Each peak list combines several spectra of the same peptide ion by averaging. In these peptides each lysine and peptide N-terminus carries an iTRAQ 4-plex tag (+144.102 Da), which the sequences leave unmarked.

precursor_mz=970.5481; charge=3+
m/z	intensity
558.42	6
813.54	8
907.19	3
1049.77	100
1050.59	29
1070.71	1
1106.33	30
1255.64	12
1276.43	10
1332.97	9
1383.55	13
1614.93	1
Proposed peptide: TLGGILLPSTAQSKPQGGEVVAVGEGR
How sure: 60%
Other contenders: something unlisted (40%)
What each peak is: 1049.77 y20++; 1106.33 y21++; 1383.55 b13; 1276.43 y25++; 1332.97 y26++; 813.54 y23+++; 558.42 a5; 907.19 y17++

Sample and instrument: Taxon: Arabidopsis thaliana. Which fragmentation method? CID. Fragment masses are of low resolution, good to about 0.5 m/z.